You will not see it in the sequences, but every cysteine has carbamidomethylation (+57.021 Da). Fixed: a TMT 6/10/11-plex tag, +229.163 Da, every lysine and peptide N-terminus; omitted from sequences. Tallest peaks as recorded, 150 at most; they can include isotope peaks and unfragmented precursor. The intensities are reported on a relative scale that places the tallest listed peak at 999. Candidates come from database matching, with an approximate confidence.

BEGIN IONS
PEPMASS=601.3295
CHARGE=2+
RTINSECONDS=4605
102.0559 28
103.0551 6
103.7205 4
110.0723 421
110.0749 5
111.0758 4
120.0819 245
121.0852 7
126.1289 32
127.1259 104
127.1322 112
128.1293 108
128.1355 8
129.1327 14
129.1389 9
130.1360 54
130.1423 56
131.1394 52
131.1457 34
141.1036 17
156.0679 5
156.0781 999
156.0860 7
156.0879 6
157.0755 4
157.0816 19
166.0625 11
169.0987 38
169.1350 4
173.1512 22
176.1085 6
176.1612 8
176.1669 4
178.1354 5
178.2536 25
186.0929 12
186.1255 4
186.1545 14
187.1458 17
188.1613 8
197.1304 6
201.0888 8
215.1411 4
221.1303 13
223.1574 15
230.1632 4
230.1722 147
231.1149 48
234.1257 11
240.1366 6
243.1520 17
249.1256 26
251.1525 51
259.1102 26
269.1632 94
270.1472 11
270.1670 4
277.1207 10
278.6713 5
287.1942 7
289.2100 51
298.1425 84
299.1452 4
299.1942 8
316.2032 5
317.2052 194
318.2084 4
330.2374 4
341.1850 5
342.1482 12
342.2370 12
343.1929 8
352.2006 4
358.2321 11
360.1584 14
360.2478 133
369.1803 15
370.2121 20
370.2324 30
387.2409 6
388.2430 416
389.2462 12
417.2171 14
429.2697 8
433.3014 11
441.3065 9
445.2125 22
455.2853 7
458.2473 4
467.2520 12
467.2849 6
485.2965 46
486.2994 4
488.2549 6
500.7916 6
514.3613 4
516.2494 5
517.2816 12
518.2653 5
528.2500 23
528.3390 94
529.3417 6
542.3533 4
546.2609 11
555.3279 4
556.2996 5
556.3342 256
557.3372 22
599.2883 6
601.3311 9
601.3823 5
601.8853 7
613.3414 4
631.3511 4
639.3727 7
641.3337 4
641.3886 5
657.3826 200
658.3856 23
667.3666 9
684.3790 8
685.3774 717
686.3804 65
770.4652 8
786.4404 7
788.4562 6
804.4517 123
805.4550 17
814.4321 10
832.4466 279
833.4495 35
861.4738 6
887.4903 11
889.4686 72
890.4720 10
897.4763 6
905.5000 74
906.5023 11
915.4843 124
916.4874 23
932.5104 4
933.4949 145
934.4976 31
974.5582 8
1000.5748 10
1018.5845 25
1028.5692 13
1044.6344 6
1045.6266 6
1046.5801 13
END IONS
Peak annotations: immonium E 102.0559 | immonium H 110.0723 | immonium H iso1 111.0758 | immonium F 120.0819 | immonium F iso1 121.0852 | reporter ion 126.1289 | reporter ion 127.1259 | reporter ion 127.1322 | reporter ion 128.1293 | reporter ion 128.1355 | reporter ion 129.1327 | reporter ion 129.1389 | reporter ion 130.1360 | reporter ion 130.1423 | reporter ion 131.1394 | reporter ion 131.1457 | AP-CO internal 141.1036 | y1 156.0781 | AP internal 169.0987 | TL-CO internal 187.1458 | TL-H2O internal 197.1304 | AE internal 201.0888 | TL internal 215.1411 | FT-CO internal 221.1303 | whole tag 230.1722 | FT-H2O internal 231.1149 | APA internal 240.1366 | FT internal 249.1256 | y2-H2O 251.1525 | EF-H2O internal 259.1102 | y2 269.1632 | y2 iso1 270.1670 | EF internal 277.1207 | a1 289.2100 | PAE internal 298.1425 | PAE internal iso1 299.1452 | b1 317.2052 | b1 iso1 318.2084 | y3-H2O 352.2006 | a2 360.2478 | APAE internal 369.1803 | y3 370.2121 | b2-H2O 370.2324 | b2 388.2430 | b2 iso1 389.2462 | PAEF internal 445.2125 | b3-H2O 467.2849 | b3 485.2965 | b3 iso1 486.2994 | y4 517.2816 | a4 528.3390 | a4 iso1 529.3417 | PAEFT internal 546.2609 | b4 556.3342 | b4 iso1 557.3372 | p 2+ 601.3311 | a5 657.3826 | a5 iso1 658.3856 | b5-H2O 667.3666 | b5 685.3774 | b5 iso1 686.3804 | a6 804.4517 | a6 iso1 805.4550 | b6-H2O 814.4321 | b6 832.4466 | b6 iso1 833.4495 | a7 905.5000 | a7 iso1 906.5023 | b7-H2O 915.4843 | b7-H2O iso1 916.4874 | b7 933.4949 | b7 iso1 934.4976 | a8 1018.5845 | b8-H2O 1028.5692 | b8 1046.5801
Best hit: SAPAEFTLH
Estimated probability: 0.99
Next best: none found
PTMs: only the fixed ones | Chemical formula: C52[13C]4H85N12[15N]O16 | Backbone bonds with an ion: 8 of 8 | From protein: Glycine betaine methyltransferase (mtgB, Q24SP7) | Protein positions: 68-76 | Species: Desulfitobacterium hafniense | Cleavage: one end was not made by the enzyme

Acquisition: The sample under study is from Desulfitobacterium hafniense DCB-2. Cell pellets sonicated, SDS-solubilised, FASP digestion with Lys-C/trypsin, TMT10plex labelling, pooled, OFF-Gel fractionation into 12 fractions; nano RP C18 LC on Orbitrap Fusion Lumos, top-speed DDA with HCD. Experimental condition: strain: DCB-2; material: cells; extract: OFF-Gel peptide fraction; fraction: 05. Protease used: trypsin. Mass spectrometer: Orbitrap Fusion Lumos. Fragmentation method: HCD.